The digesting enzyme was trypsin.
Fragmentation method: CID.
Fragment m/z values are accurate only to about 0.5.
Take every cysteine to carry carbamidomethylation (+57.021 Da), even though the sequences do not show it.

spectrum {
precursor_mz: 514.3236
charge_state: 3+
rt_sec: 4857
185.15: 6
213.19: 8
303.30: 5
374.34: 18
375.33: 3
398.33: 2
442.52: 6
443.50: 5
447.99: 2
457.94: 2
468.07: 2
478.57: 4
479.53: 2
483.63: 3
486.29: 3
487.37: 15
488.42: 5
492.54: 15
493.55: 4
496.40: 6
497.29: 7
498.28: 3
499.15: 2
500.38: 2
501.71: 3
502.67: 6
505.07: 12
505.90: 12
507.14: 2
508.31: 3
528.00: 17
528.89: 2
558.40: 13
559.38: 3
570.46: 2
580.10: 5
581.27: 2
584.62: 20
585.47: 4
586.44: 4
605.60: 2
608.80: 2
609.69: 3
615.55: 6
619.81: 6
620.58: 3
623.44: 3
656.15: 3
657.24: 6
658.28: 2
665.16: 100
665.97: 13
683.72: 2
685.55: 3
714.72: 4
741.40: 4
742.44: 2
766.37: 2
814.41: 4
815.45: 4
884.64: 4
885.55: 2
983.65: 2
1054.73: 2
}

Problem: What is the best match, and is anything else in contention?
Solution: IVVAKPLYVALAQR, probability 99%

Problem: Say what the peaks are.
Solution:
mz,ion
303.30,y(2)
374.34,y(3)
487.37,y(4)
558.40,y(5)
580.10,y(10)^2
615.55,y(11)^2
665.16,y(12)^2
213.19,b(2)
884.64,b(8)
983.65,b(9)
492.54,b(9)^2
1054.73,b(10)
528.00,b(10)^2
584.62,b(11)^2
375.33,y(3) iso1
488.42,y(4) iso1
559.38,y(5) iso1
885.55,b(8) iso1